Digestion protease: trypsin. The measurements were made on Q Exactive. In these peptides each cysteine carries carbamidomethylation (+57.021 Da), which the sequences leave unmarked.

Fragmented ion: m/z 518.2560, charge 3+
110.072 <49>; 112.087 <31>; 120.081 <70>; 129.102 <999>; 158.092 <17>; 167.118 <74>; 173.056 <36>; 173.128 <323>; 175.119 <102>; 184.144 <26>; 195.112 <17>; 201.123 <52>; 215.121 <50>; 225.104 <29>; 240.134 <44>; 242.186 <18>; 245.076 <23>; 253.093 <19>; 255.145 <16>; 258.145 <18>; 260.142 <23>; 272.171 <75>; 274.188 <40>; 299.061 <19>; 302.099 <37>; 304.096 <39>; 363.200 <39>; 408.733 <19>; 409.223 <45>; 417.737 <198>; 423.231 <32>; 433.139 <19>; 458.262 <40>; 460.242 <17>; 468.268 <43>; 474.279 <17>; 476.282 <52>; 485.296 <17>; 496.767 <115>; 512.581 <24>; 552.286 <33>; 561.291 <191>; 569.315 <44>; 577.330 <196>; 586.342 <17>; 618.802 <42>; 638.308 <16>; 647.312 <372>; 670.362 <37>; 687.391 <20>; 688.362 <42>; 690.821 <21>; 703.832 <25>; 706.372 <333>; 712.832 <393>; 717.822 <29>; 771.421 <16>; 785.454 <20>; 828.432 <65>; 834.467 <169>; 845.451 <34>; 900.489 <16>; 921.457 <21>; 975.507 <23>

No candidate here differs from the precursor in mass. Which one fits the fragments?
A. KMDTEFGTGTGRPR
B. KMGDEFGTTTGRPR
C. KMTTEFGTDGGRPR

(B)
How many b and y ions match? 7 for A, 13 for B and 6 for C.

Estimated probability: 99%
Assignments: 712.832 -> y13²⁺, 647.312 -> y12²⁺, 561.291 -> y10²⁺, 496.767 -> y9²⁺, 175.119 -> y1, 272.171 -> y2, 120.081 -> Imm-F, 828.432 -> y8-NH3, 569.315 -> y5-NH3, 468.268 -> y4-NH3, 618.802 -> y11²⁺, 304.096 -> int. MGD, 302.099 -> int. GDE, 670.362 -> y6-NH3, 845.451 -> y8, 552.286 -> y10-H2O²⁺, 423.231 -> y8²⁺, 112.087 -> Imm-R-NH3, 703.832 -> y13-H2O²⁺, 512.581 -> p-NH3³⁺, 260.142 -> b2, 975.507 -> y9-NH3, 687.391 -> y6, 433.139 -> int. MGDE, 485.296 -> y4, 586.342 -> y5, 158.092 -> y1-NH3, 638.308 -> y12-H2O²⁺, 255.145 -> y2-NH3
Apparently also in the isolation window: SLKETLTSR (2+), giving 201.123 -> b2, 363.200 -> y3, 458.262 -> b4, 476.282 -> y4, 577.330 -> y5, 706.372 -> y6, 834.467 -> y7